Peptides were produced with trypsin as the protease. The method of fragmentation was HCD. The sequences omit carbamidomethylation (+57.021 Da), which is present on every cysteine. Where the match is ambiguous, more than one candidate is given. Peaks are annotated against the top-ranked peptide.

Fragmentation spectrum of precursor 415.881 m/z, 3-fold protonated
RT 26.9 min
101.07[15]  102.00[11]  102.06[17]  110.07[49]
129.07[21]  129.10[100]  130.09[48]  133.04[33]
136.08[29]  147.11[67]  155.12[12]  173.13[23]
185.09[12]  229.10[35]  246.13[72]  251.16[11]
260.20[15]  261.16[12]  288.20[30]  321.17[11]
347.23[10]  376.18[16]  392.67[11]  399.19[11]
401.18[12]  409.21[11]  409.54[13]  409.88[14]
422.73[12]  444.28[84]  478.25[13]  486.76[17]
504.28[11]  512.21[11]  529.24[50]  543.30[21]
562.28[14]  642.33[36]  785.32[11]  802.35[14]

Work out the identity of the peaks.
y1	147.11
y2	260.20
y3	347.23
y4	444.28
y7++	422.73
y8++	486.76
y9++	543.30
b6	802.35
y1-H2O	129.10
y1-NH3	130.09
y8-NH3++	478.25
b6-NH3	785.32
b6-H2O++	392.67
a1	133.04
a2	246.13
prec-H2O+++	409.88
int. PS	185.09
int. RED	401.18
int. QRED	529.24
Q immonium	101.07
E immonium	102.06

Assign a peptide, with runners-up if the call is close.
CLQREDPSLK [confident, 99%]

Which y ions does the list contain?
y1, y2, y3, y4, y7, y8 and y9.

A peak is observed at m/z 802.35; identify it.
The ion at m/z 802.35 is b6, corresponding to the first 6 residues (CLQRED), charge 1+.

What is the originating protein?
Ribosome-releasing factor 2, mitochondrial (GFM2, Q969S9), residues 511 to 520.

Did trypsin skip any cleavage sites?
Uncut after R4; total 1.